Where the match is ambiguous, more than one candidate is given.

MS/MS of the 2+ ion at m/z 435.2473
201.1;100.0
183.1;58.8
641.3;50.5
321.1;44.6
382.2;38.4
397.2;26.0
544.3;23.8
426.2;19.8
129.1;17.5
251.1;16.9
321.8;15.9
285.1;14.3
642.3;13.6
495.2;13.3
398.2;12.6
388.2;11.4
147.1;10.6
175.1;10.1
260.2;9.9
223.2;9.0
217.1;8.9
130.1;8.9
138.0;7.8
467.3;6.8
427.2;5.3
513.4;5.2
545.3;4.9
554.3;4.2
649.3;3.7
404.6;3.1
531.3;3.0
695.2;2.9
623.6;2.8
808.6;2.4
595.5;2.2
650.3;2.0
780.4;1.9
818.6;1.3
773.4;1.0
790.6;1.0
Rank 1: EVPFHLK - 0.99
Monoisotopic mass: 868.4807 Da; Cleavages seen: 5 of 6; Protein: Protocadherin 9 (Pcdh9, F8VPK8); Residues: 406-412; Species: Mus musculus; Neutral mass: 868.480 Da; Residues whose order the peaks leave open: E1-V2
Identified fragments: 147.1 y1, 260.2 y2, 397.2 y3, 544.3 y4, 641.3 y5, 321.1 y5++, 129.1 y1-H2O, 201.1 a2, 426.2 p-H2O++, 545.3 y4 iso1, 642.3 y5 iso1

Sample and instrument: Sample from Mus musculus. The sample: strain: Swiss; material: brain synaptic membrane fraction; time: postnatal day 15. The digesting enzyme was trypsin. Instrument and fragmentation method: Orbitrap Fusion, HCD. Fragments were measured at unit resolution, so match them within 0.5 m/z.